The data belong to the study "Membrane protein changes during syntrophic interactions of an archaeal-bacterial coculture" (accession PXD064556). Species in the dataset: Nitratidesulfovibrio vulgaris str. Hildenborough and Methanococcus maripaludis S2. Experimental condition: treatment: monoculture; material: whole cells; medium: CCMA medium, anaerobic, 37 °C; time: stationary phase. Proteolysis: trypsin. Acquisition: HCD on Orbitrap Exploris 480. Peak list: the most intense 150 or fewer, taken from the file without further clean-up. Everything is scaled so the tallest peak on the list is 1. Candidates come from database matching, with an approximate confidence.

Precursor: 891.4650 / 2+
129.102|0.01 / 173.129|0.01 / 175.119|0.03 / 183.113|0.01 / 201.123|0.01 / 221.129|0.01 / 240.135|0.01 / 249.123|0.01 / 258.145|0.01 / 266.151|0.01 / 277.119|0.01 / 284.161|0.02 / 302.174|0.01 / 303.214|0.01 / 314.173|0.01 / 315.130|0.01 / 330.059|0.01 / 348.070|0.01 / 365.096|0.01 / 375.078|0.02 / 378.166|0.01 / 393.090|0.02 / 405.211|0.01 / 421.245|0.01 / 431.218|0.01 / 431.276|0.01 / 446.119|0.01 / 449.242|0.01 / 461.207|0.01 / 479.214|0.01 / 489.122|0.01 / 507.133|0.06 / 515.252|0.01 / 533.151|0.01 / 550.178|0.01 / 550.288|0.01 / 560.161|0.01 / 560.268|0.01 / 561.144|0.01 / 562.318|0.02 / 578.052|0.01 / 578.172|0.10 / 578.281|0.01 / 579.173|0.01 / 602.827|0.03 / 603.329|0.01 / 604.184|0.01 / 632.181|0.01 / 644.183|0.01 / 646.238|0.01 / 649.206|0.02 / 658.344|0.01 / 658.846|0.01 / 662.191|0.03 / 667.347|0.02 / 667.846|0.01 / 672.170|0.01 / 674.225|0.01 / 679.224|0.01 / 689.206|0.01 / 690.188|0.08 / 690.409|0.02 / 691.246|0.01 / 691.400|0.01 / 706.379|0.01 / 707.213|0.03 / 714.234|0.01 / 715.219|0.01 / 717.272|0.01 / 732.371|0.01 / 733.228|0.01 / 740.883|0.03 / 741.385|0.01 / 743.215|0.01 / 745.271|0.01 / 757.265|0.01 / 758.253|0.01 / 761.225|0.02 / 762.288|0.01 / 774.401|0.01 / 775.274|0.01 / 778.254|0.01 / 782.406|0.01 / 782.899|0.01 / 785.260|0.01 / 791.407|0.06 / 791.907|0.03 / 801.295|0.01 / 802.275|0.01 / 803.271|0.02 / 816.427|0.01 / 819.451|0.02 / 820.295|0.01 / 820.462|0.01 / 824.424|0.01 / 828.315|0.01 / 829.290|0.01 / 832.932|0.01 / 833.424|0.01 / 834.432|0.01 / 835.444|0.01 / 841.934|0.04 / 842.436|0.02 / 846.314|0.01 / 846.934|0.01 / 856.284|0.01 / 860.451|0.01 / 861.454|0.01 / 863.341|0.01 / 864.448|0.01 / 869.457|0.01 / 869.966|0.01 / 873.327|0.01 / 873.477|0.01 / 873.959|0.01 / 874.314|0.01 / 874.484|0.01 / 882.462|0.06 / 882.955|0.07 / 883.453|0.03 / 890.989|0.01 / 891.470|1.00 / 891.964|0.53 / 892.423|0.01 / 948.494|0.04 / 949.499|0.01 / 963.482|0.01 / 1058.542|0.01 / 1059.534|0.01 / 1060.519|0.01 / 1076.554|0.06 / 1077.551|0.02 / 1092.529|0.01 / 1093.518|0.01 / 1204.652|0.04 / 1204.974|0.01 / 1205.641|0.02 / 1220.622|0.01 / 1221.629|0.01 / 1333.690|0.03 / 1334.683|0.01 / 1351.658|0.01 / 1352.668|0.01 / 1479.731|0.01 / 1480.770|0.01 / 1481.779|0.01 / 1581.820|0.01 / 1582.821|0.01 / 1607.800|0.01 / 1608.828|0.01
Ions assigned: 175.119 (y1), 303.214 (y2), 431.276 (y3), 562.318 (y4), 690.409 (y5), 819.451 (y6), 948.494 (y7), 1076.554 (y8), 1204.652 (y9), 602.827 (y9++), 1333.690 (y10), 667.347 (y10++), 1480.770 (y11), 740.883 (y11++), 1581.820 (y12), 791.407 (y12++), 841.934 (y13++), 201.123 (b2), 302.174 (b3), 449.242 (b4), 578.281 (b5), 706.379 (b6), 834.432 (b7), 963.482 (b8), 1092.529 (b9), 1220.622 (b10), 1351.658 (b11), 1479.731 (b12), 1607.800 (b13), 1058.542 (y8-H2O), 1059.534 (y8-NH3), 658.344 (y10-H2O++), 658.846 (y10-NH3++), 732.371 (y11-NH3++), 782.406 (y12-H2O++), 832.932 (y13-H2O++), 183.113 (b2-H2O), 284.161 (b3-H2O), 560.268 (b5-H2O), 816.427 (b7-H2O), 173.129 (a2), 421.245 (a4), 550.288 (a5), 882.462 (parent-H2O++), 882.955 (parent-NH3++), 891.470 (parent++), 221.129 (internal TF-CO), 240.135 (internal EK-H2O), 249.123 (internal TF), 258.145 (internal EK), 277.119 (internal FE), 378.166 (internal TFE), 405.211 (internal FEK), 479.214 (internal TTFE), 603.329 (y9++ isotope), 667.846 (y10++ isotope), 741.385 (y11++ isotope), 791.907 (y12++ isotope), 820.462 (y6 isotope), 842.436 (y13++ isotope), 883.453 (parent-NH3++ isotope), 891.964 (parent++ isotope), 949.499 (y7 isotope), 1077.551 (y8 isotope), 1221.629 (b10 isotope), 1334.683 (y10 isotope), 1352.668 (b11 isotope), 1481.779 (y11 isotope), 1582.821 (y12 isotope)
Best candidate: VTTFEKQEEKMQKR, probability 99%
Theoretical neutral mass: 1780.9142 Da
Bonds covered: 13 of 13
From protein: Prefoldin subunit beta (pfdB, Q6M0M5)
Species: Methanococcus maripaludis
Residues the ladder does not order: none